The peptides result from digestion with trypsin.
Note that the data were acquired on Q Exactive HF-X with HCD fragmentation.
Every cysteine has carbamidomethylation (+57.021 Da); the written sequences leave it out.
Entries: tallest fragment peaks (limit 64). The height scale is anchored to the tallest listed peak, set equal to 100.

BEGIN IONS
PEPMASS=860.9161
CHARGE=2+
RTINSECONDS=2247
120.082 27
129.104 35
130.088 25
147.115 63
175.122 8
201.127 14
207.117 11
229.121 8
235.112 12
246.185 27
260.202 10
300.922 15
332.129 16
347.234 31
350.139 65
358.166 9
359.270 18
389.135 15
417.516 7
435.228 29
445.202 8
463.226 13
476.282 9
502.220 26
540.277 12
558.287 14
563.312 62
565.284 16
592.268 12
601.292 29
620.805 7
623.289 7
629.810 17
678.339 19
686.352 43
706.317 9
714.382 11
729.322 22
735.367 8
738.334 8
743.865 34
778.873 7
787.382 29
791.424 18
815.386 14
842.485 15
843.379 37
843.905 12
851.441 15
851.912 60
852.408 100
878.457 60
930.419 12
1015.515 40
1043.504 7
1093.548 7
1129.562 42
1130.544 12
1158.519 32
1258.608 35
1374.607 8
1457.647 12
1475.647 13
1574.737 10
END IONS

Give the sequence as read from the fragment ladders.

Precursor record: m/z 860.9161 | charge 2+ | neutral mass 1719.818 Da.

y series | from C-terminus | start H2O + H+ (19.018):
y1 147.115: +128.097 = K
y2 246.185: +99.070 = V
y3 347.234: +101.049 = T
y4 476.282: +129.048 = E
y5 563.312: +87.030 = S
y6 678.339: +115.027 = D
y7 791.424: +113.085 = L/I
y8 878.457: +87.033 = S
y9 1015.515: +137.058 = H
y10 1129.562: +114.047 = N
y11 1258.608: +129.046 = E
From the last y ion to the whole peptide (MH+): 462.22 = a gap (residues unknown)

b ladder as read from the N-terminus, with a proton (1.007) as the base:
b2 235.112: +234.105 = a gap (could be A + Y, or F + S, or H + P, in either order)
b3 350.139: +115.027 = D
b4 463.226: +113.087 = L/I
b5 592.268: +129.042 = E
b6 706.317: +114.049 = N
b7 843.379: +137.062 = H
b9 1043.504: +200.125 = a gap (could be L/I + S, or T + V, in either order)
b10 1158.519: +115.015 = D
b12 1374.607: +216.088 = a gap (could be D + T, or E + S, in either order)
b13 1475.647: +101.040 = T
From the last b ion to the whole peptide (MH+, less water): 227.17 = a gap (could be K + V, in either order)

So far the sequence reads [234.105 Da]DLENHSLDSETVK, with masses in place of the unread parts. L = Leu or Ile.

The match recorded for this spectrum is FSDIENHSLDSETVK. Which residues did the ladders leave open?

FS accounts for the 234.105 gap (calc. 234.100).
Calculated mass 1719.795 Da; observed 1719.818 Da.

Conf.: very strong, 99%
Fragment assignments: 120.08 = Imm-F, 129.10 = y1-H2O, 130.09 = y1-NH3, 147.12 = y1, 201.13 = internal-SL, 207.12 = a2, 229.12 = internal-DI, 235.11 = b2, 246.19 = y2, 332.13 = b3-H2O, 347.23 = y3, 350.14 = b3, 358.17 = internal-DIE, 435.23 = a4, 445.20 = internal-SDIE, 463.23 = b4, 476.28 = y4, 563.31 = y5, 565.28 = y10²⁺, 592.27 = b5, 620.81 = y11-H2O²⁺, 629.81 = y11²⁺, 678.34 = y6, 686.35 = y12²⁺, 706.32 = b6, 729.32 = b13-H2O²⁺, 738.33 = b13²⁺, 743.87 = y13²⁺, 778.87 = y14-NH3²⁺, 787.38 = y14²⁺, 791.42 = y7, 843.38 = b7, 851.91 = parent-H2O²⁺, 852.41 = parent-NH3²⁺, 878.46 = y8, 1015.52 = y9, 1043.50 = b9, 1129.56 = y10, 1158.52 = b10, 1258.61 = y11, 1374.61 = b12, 1457.65 = b13-H2O, 1475.65 = b13